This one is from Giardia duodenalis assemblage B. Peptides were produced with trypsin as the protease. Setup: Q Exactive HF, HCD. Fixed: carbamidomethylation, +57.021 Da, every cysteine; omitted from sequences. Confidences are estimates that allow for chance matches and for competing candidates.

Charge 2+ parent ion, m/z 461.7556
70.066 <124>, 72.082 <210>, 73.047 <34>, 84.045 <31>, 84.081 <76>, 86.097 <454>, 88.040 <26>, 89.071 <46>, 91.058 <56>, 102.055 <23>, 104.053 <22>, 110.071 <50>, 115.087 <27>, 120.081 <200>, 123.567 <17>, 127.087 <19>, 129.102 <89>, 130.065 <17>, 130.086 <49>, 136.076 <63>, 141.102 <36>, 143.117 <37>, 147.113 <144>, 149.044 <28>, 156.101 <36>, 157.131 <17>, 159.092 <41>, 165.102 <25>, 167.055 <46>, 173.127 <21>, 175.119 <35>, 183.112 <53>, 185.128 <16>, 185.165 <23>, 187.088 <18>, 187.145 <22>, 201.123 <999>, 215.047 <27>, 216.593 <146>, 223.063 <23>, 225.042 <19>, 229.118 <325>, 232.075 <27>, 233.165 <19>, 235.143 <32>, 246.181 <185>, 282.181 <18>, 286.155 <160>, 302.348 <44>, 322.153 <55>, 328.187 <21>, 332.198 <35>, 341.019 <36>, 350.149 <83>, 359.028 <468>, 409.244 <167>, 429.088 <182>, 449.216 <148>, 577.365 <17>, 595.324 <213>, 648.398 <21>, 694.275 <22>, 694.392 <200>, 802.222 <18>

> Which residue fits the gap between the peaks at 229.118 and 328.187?
The gap amounts to 99.069; the matching residue is valine (V) at residue mass 99.068.

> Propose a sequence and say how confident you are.
DLVWYVK, confident, 99%

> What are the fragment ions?
72.082 [imm(V)] | 84.081 [imm(K-NH3)] | 86.097 [imm(L/I)] | 88.040 [a_1] | 129.102 [y_1-H2O] | 130.086 [y_1-NH3] | 136.076 [imm(Y)] | 147.113 [y_1] | 159.092 [imm(W)] | 201.123 [a_2] | 229.118 [b_2] | 246.181 [y_2] | 286.155 [internal-VW] | 322.153 [internal-WY-CO] | 328.187 [b_3] | 350.149 [internal-WY] | 409.244 [y_3] | 449.216 [internal-VWY] | 595.324 [y_4] | 694.392 [y_5]

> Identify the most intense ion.
The signal at m/z 201.123 is annotated a_2: the first 2 residues (DL), charge 1+, minus CO.

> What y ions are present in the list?
y1, y2, y3, y4 and y5.

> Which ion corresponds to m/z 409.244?
The ion at m/z 409.244 is y_3, corresponding to the last 3 residues (YVK), charge 1+.